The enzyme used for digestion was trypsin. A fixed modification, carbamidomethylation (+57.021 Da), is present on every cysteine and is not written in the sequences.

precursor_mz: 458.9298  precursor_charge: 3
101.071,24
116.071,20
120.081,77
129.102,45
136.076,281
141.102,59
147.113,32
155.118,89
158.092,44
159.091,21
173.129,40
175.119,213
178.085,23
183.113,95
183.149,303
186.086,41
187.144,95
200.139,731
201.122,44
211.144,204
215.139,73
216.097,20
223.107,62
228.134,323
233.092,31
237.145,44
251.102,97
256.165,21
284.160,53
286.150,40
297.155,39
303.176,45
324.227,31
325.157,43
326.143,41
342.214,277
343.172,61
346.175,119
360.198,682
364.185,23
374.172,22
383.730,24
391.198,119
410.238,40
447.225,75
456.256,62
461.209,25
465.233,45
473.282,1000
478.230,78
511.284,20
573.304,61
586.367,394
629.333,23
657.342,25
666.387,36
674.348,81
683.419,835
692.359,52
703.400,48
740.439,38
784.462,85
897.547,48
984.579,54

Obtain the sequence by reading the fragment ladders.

Precursor (3+) at m/z 458.9298: neutral mass 1373.768 Da.

y ladder (C-terminus first), start = water + proton (19.018):
y1 175.119: +156.101 = R
y2 303.176: +128.057 = Q
y3 360.198: +57.022 = G
y4 473.282: +113.084 = L/I
y5 586.367: +113.085 = L/I
y6 683.419: +97.052 = P
y7 784.462: +101.043 = T
y8 897.547: +113.085 = L/I
y9 984.579: +87.032 = S
The gap from the last y ion to the whole peptide (MH+) is 390.20, which corresponds to a gap, not read here

b ladder, read from the N-terminal end, beginning with a proton (1.007):
b2 228.134: +227.127 = a gap, perhaps A + R, or L/I + N, or Q + V
b3 391.198: +163.064 = Y
b4 478.230: +87.032 = S
b6 692.359: +214.129 = a gap, perhaps L/I + T

Together the steps give [227.127]YSLTPLLGQR, with each open stretch written as its mass. Leu and Ile weigh the same, so both are written L.

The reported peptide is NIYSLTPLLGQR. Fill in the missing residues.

227.127 = NI (calculated 227.127)
The peptide's calculated mass is 1373.767 Da.

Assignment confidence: very strong
Annotation: 175.119 (y1) | 303.176 (y2) | 360.198 (y3) | 473.282 (y4) | 237.145 (y4 2+) | 586.367 (y5) | 683.419 (y6) | 342.214 (y6 2+) | 784.462 (y7) | 897.547 (y8) | 984.579 (y9) | 228.134 (b2) | 391.198 (b3) | 478.230 (b4) | 692.359 (b6) | 158.092 (y1-NH3) | 286.150 (y2-NH3) | 343.172 (y3-NH3) | 456.256 (y4-NH3) | 666.387 (y6-NH3) | 383.730 (y7-H2O 2+) | 374.172 (b3-NH3) | 573.304 (b5-H2O) | 674.348 (b6-H2O) | 200.139 (a2) | 173.129 (int(SL-CO)) | 183.113 (int(SL-H2O)) | 183.149 (int(PL-CO)) | 186.086 (int(GQ)) | 187.144 (int(LT-CO)) | 201.122 (int(SL)) | 211.144 (int(PL)) | 215.139 (int(LT)) | 223.107 (int(YS-CO)) | 233.092 (int(YS-H2O)) | 251.102 (int(YS)) | 324.227 (int(PLL)) | 346.175 (int(IYS-H2O)) | 364.185 (int(IYS)) | 465.233 (int(YSLT)) | 101.071 (Q immonium) | 136.076 (Y immonium)